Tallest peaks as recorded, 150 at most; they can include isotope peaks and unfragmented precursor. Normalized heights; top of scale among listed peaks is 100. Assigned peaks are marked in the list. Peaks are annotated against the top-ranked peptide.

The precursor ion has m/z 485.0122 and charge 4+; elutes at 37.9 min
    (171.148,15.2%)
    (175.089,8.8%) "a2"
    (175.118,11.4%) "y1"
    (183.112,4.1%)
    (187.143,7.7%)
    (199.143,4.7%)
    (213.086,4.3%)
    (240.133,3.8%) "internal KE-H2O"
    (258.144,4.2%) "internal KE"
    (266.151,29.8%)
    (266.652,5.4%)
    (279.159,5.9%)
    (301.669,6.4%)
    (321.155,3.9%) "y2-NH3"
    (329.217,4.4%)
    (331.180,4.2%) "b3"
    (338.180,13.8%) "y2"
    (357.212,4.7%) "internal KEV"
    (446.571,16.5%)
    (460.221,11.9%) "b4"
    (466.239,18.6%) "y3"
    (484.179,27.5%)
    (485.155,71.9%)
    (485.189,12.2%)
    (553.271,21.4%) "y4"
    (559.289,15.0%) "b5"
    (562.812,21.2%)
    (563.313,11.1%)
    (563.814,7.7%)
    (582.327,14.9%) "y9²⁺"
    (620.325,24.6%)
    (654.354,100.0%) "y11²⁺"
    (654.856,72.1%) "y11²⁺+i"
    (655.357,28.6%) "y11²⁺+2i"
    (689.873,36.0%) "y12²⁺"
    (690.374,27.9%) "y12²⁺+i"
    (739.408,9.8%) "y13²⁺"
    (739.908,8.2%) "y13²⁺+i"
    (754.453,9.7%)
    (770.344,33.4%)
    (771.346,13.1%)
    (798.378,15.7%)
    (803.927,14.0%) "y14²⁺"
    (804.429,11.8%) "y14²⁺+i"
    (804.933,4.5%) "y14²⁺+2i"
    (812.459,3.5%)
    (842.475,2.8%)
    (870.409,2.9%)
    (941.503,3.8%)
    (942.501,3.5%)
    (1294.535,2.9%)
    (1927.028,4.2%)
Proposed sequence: AMKEVAGSLRLDLSQYR
Posterior probability: 99%
Modifications: none; Chemical formula: C83H141N25O26S; Cleavages seen: 9 of 16; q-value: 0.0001; Taxon: Mycolicibacterium smegmatis; Order not fixed by the main ion series: A1-K3, G7-S8, L9-L13

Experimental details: Source species: Mycolicibacterium smegmatis. Sample conditions: material: cells; genotype: ApeB-FLAG; treatment: anhydrotetracycline induction; dose: 10 ng/mL anhydrotetracycline; time: stationary phase (24 h); medium: Middlebrook 7H9 with 0.2% glycerol and 0.05% Tween 80; extract: anti-FLAG immunoprecipitation eluate. The peptides result from digestion with trypsin. Fragmentation: HCD; instrument: Orbitrap Fusion Lumos.